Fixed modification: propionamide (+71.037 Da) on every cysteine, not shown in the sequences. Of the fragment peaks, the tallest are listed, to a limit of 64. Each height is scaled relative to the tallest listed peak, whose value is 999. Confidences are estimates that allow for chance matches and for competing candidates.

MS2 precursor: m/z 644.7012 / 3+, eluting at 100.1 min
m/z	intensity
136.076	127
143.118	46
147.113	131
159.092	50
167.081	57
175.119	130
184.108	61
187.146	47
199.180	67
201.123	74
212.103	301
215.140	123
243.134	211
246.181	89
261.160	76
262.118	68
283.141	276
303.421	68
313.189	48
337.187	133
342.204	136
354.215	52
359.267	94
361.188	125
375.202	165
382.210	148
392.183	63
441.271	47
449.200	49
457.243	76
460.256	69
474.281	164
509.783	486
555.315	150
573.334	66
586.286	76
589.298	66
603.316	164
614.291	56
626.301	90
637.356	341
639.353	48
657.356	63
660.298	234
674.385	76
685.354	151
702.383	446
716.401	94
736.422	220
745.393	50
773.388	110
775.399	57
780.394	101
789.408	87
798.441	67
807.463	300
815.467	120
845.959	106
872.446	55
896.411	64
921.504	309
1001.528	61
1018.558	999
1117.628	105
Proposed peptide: IEVVNFLVPNAVYDIVK (confidence 0.99)
Formula: C92H146N20O25; Calculated mass: 1931.0768 Da; Mass error: +2.6 ppm; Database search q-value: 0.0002; Protein match: Erlin-2 (ERLIN2, O94905); Protein's organism: Homo sapiens; Neutral mass: 1931.082 Da; Order taken from the database: I1-E2, Y13-D14
Peaks accounted for:
  136.08 immonium Y
  147.11 y1
  184.11 int. PN-CO
  212.10 int. PN
  215.14 a2
  243.13 b2
  246.18 y2
  261.16 int. FL
  262.12 int. NF
  283.14 int. PNA
  313.19 int. VVN
  342.20 b3
  359.27 y3
  361.19 int. VNF
  375.20 int. NFL
  382.21 int. VPNA
  392.18 int. YDI
  441.27 b4
  449.20 int. AVYD
  460.26 int. VVNF
  509.78 y9++
  555.32 b5
  637.36 y5
  660.30 int. PNAVYD
  674.39 a6
  685.35 b6-NH3
  702.38 b6
  736.42 y6
  798.44 b7-NH3
  807.46 y7
  815.47 b7
  921.50 y8
  1001.53 y9-NH3
  1018.56 y9
  1117.63 y10

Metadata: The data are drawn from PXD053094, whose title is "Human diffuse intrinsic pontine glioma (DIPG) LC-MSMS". Species sampled: Homo sapiens. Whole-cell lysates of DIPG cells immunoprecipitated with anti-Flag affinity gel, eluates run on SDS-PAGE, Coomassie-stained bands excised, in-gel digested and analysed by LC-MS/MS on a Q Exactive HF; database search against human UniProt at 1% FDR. Conditions of this sample: material: anti-Flag immunoprecipitate from whole-cell lysate; extract: Flag affinity pull-down, SDS-PAGE gel bands. Protease: trypsin. Instrument = Q Exactive HF; fragmentation = HCD.